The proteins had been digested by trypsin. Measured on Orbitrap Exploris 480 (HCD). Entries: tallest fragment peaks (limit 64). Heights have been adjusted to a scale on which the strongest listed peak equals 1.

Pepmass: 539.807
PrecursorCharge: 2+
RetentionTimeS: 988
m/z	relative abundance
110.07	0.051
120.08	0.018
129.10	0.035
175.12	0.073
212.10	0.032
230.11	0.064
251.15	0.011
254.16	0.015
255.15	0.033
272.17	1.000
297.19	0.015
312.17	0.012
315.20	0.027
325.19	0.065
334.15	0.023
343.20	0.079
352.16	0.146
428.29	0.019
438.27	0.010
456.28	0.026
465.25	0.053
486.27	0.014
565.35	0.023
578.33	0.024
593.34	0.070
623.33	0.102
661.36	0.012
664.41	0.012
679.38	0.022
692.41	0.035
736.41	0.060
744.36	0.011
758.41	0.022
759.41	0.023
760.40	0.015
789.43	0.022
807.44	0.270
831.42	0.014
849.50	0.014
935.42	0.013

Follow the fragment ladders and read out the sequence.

The precursor, m/z 539.807 with charge state 2+, has neutral mass 1077.599 Da.

The y ions, taken from the C-terminus, build up from water plus a proton (19.018):
y1 175.12: +156.10 = R
y2 272.17: +97.05 = P
y4 486.27: +214.10 = possibly D + V (order not shown)
y5 623.33: +137.06 = H
y6 736.41: +113.08 = L/I
y7 849.50: +113.09 = L/I
From the final y ion to the whole peptide (MH+): 229.11 = possibly Q + T (order not shown)

b series, N-terminal residue first, counted from a proton (1.007):
b? 230.11: +229.10 = possibly Q + T (order not shown)
b? 343.20: +113.09 = L/I
b? 456.28: +113.08 = L/I
b? 593.34: +137.06 = H
b? 692.41: +99.07 = V
b? 807.44: +115.03 = D
End of the b ladder to MH+ - H2O: 253.16 = possibly P + R (order not shown)

These singly charged ions give only part of the sequence: <229.10>LLHVDPR. Each L may be isoleucine.

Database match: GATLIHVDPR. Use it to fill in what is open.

Gap 229.10 -> GAT (229.106)
Its calculated mass is 1077.593 Da, and the precursor gives 1077.599.

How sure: secure
Peaks accounted for: immonium H (110.07) | y1 (175.12) | b3-H2O (212.10) | b3 (230.11) | internal-IH (251.15) | y2-H2O (254.16) | y2-NH3 (255.15) | y2 (272.17) | y5^2 (312.17) | a4 (315.20) | b4-H2O (325.19) | b4 (343.20) | internal-HVD (352.16) | a5 (428.29) | b5-H2O (438.27) | b5 (456.28) | internal-IHVD (465.25) | y4 (486.27) | a6 (565.35) | b6 (593.34) | y5 (623.33) | a7 (664.41) | b7 (692.41) | y6 (736.41) | b8-H2O (789.43) | b8 (807.44) | y7 (849.50)